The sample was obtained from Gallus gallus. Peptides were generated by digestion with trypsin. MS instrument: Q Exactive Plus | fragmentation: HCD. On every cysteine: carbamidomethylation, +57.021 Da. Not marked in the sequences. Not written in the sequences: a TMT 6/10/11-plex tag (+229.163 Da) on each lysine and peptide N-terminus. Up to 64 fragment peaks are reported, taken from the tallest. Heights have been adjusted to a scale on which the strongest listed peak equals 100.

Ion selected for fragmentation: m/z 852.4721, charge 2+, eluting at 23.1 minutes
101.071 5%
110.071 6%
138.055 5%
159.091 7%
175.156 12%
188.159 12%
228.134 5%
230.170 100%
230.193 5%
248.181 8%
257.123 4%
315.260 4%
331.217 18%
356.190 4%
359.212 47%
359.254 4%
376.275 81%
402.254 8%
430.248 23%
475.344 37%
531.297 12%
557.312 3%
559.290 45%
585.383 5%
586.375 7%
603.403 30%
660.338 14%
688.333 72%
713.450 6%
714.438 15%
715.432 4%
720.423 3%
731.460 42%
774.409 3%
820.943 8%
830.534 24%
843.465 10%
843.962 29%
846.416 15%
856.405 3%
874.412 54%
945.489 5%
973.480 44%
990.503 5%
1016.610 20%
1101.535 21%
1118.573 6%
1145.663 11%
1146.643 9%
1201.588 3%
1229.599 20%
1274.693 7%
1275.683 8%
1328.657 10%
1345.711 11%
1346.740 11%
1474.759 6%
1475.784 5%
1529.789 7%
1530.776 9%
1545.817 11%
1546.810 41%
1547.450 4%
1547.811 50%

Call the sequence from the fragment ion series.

The precursor's neutral mass is 1702.930 Da, given m/z 852.4721 and charge 2+.

Series: y; read from: C-terminus; start: water plus a proton (19.018):
y1 376.275: +357.257 = K(+229.16)
y2 475.344: +99.069 = V
y3 603.403: +128.059 = Q
y4 731.460: +128.057 = Q
y5 830.534: +99.074 = V
y6 1016.610: +186.076 = W
y8 1274.693: +258.083 = a mass that would fit E + E
Interval from the last y ion to the full peptide (MH+): 429.24 = a gap that may be A + E, after taking off the terminal +229.16 (this step gives no order)

b-ion series, N-terminus onward, starting at 1.007 (a proton):
b1 359.212: +358.205 = E with the terminal +229.16
b2 430.248: +71.036 = A
b3 559.290: +129.042 = E
b4 688.333: +129.043 = E
b5 874.412: +186.079 = W
b6 973.480: +99.068 = V
b7 1101.535: +128.055 = Q
b8 1229.599: +128.064 = Q
b9 1328.657: +99.058 = V
What remains between the final b ion and the whole peptide (MH+, less water)? 357.27 = K(+229.16)

The peptide comes out as EAEEWVQQVK, calculated mass 1702.930 Da.

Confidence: 0.99
Marked peaks:
- imm(Q), 101.071
- imm(W), 159.091
- int. VQ, 228.134
- intact tag, 230.170
- int. QQ, 257.123
- a1+, 331.217
- int. VQQ, 356.190
- b1+, 359.212
- y1+, 376.275
- a2+, 402.254
- b2+, 430.248
- y2+, 475.344
- a3+, 531.297
- b3+, 559.290
- y3-NH3+, 586.375
- y3+, 603.403
- a4+, 660.338
- b4+, 688.333
- y4-H2O+, 713.450
- y4-NH3+, 714.438
- y4+, 731.460
- y5+, 830.534
- parent-H2O++, 843.465
- parent-NH3++, 843.962
- a5+, 846.416
- b5-H2O+, 856.405
- b5+, 874.412
- a6+, 945.489
- b6+, 973.480
- y6+, 1016.610
- b7+, 1101.535
- b8+, 1229.599
- y8+, 1274.693
- b9+, 1328.657